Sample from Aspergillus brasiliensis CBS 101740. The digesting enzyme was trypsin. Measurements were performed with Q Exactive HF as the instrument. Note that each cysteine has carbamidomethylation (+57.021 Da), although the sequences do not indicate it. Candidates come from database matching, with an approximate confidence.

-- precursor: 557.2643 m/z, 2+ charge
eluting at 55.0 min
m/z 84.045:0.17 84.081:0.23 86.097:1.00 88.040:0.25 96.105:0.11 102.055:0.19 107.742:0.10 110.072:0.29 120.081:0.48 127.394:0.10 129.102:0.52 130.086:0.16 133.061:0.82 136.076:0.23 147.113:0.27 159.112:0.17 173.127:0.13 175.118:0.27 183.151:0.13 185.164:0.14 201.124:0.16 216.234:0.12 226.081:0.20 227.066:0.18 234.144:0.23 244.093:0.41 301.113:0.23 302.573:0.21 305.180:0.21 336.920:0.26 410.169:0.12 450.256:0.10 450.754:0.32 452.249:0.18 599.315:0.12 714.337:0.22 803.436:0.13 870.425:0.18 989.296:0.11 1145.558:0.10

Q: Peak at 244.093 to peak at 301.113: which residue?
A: The step is 57.020; glycine (G) has residue mass 57.021 and matches it.

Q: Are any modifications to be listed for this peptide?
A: No reportable modification.

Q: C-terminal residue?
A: K = lysine.

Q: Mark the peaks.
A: 147.113 y1 +K, 234.144 y2 +S, 305.180 y3 +A, 452.249 y4 +F, 599.315 y5 +F, 714.337 y6 +D, 870.425 y8 +GV, 244.093 b2 +DQ, 301.113 b3 +G, 129.102 y1-18, 130.086 y1-17, 226.081 b2-18, 227.066 b2-17, 88.040 a1, 410.169 DFF internal, 84.045 immonium Q-17, 84.081 immonium K-17, 120.081 immonium F

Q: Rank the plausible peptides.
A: {"DQGVDFFASK": "99%"}